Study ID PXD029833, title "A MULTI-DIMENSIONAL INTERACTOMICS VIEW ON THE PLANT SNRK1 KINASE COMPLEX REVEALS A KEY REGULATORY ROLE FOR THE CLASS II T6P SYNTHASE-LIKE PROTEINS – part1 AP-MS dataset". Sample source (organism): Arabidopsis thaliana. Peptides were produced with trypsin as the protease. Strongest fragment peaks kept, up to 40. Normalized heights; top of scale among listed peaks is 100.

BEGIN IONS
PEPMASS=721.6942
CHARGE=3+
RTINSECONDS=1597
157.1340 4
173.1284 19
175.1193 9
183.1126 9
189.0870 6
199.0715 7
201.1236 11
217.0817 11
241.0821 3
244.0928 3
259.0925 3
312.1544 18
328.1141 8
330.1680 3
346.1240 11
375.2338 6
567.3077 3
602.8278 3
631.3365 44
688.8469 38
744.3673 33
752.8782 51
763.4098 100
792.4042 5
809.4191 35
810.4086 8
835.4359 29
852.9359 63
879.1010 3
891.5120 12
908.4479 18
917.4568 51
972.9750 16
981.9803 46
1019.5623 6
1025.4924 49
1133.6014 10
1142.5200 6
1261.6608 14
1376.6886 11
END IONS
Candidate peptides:
1. LSEESLQDGANQKPQYSLR: 0.99
PTMs: none
Elemental formula: C91H147N27O34
Mass error: +0.2 ppm
Share of listed intensity explained: 93%
Measured neutral mass: 2162.061 Da
Stretches of unproven order: P14-Y16, S17-L18
Assigned peaks:
m/z 173.1284: a2
m/z 175.1193: y1
m/z 183.1126: b2-18
m/z 189.0870: int(SE-28)
m/z 199.0715: int(SE-18)
m/z 201.1236: b2
m/z 217.0817: int(SE)
m/z 241.0821: int(EE-18)
m/z 244.0928: int(QD)
m/z 259.0925: int(EE)
m/z 312.1544: b3-18
m/z 328.1141: int(SEE-18)
m/z 330.1680: b3
m/z 346.1240: int(SEE)
m/z 375.2338: y3
m/z 567.3077: y9(2+)
m/z 602.8278: y10(2+)
m/z 631.3365: y11(2+)
m/z 688.8469: y12(2+)
m/z 744.3673: y13-17(2+)
m/z 752.8782: y13(2+)
m/z 763.4098: y6
m/z 809.4191: y14(2+)
m/z 852.9359: y15(2+)
m/z 891.5120: y7
m/z 908.4479: y16-18(2+)
m/z 917.4568: y16(2+)
m/z 972.9750: y17-18(2+)
m/z 981.9803: y17(2+)
m/z 1019.5623: y8
m/z 1025.4924: y18(2+)
m/z 1133.6014: y9
m/z 1261.6608: y11
m/z 1376.6886: y12